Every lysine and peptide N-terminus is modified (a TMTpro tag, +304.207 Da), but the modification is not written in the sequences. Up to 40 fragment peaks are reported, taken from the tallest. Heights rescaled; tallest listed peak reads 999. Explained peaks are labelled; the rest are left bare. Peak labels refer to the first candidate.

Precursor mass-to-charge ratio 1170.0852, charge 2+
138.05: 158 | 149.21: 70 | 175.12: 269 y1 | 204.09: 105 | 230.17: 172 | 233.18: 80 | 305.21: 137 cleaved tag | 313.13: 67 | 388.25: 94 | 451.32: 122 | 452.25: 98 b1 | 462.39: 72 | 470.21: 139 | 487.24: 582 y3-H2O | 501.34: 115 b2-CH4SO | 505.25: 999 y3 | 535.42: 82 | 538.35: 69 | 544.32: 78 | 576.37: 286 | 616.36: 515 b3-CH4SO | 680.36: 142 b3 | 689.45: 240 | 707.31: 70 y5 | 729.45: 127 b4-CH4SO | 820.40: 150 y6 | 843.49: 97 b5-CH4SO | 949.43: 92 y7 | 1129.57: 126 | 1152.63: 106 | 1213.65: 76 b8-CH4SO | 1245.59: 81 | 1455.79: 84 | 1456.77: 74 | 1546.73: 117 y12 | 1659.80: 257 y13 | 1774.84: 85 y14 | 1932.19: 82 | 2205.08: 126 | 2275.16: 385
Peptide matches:
1. M(+15.99)LDINNQQLELSDW(+15.99)QR, 75%
Observed mass: 2338.156 Da

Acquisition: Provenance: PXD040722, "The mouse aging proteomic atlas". Species sampled: Mus musculus. Experimental condition: strain: C57BL/6J; genotype: wild type; mixed in run: ages 6, 15, 24 and 30 months. Proteins were digested with trypsin. Spectra were acquired on Orbitrap Fusion Lumos.